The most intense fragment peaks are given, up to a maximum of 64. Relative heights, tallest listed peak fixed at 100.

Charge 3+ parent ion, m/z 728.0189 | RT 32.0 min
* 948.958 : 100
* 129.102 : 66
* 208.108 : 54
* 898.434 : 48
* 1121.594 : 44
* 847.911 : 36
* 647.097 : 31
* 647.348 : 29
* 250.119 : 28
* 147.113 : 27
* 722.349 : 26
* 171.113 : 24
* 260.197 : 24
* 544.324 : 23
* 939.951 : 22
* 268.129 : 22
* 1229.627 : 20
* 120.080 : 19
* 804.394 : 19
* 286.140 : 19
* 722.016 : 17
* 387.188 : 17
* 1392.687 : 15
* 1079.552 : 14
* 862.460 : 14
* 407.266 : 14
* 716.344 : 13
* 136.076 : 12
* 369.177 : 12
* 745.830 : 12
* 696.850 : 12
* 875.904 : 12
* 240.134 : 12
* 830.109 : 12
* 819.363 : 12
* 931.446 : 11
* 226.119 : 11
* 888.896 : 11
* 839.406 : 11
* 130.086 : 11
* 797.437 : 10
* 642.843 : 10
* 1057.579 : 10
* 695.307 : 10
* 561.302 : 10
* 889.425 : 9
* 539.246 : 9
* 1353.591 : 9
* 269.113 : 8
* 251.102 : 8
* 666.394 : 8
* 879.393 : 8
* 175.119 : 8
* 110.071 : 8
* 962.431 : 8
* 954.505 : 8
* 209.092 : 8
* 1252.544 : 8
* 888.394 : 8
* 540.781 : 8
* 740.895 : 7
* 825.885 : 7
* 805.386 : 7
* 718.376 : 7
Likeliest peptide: (ac)-DKTTSSQYGDELRDHFLK - 80%; or DK(ac)TTSSQYGDELRDHFLK - 10%
Positional isomers that this scan does not fully resolve.
Neutral mass: 2181.035 Da
Labelled peaks under the best match:
- 948.958: y16^2
- 129.102: y1-H2O
- 898.434: y15^2
- 847.911: y14^2
- 147.113: y1
- 722.349: precursor-NH3^3
- 260.197: y2
- 544.324: y4
- 939.951: y16-H2O^2
- 268.129: b2-H2O
- 1229.627: y10
- 120.080: immonium F
- 804.394: y13^2
- 286.140: b2
- 722.016: precursor-H2O^3
- 387.188: b3
- 1392.687: y11
- 407.266: y3
- 136.076: immonium Y
- 369.177: b3-H2O
- 696.850: y11^2
- 888.896: b15^2 iso1
- 130.086: y1-NH3
- 797.437: y6-H2O
- 1057.579: y8
- 889.425: y15-H2O^2
- 269.113: b2-NH3
- 879.393: b15-H2O^2
- 110.071: immonium H
- 888.394: b15^2

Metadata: Sampled organism(s): Prevotella intermedia ATCC 25611 = DSM 20706. Sample conditions: strain: ATCC 25611. Digested with trypsin. Instrument used: Orbitrap Fusion Lumos.